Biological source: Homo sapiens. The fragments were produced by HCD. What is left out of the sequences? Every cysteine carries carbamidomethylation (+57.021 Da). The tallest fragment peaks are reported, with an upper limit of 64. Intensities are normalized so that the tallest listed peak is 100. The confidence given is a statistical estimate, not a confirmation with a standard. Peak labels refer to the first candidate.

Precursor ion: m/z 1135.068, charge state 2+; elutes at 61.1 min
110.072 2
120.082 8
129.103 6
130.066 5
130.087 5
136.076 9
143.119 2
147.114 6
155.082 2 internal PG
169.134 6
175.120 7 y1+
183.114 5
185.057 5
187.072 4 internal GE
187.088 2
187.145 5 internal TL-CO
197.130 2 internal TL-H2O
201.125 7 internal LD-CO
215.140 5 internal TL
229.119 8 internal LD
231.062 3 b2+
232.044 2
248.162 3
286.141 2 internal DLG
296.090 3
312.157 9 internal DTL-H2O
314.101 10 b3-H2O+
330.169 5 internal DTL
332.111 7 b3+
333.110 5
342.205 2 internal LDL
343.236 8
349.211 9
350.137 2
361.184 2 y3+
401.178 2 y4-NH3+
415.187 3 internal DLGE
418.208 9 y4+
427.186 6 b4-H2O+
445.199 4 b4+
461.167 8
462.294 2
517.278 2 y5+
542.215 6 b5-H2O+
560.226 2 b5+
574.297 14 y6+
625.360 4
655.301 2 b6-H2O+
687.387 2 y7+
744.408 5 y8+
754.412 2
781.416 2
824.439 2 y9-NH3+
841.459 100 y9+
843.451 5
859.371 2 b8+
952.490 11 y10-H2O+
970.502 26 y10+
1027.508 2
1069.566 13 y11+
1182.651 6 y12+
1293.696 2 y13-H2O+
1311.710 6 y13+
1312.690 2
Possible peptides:
1. DDTLDLGEVELVEPGLGVGGER, 99%
Mods: none | Calculated mass: 2268.1121 Da | Intensity explained: 72% | Cleavages seen: 17 of 21 | Residues whose order the peaks leave open: L6-E8, G20-E21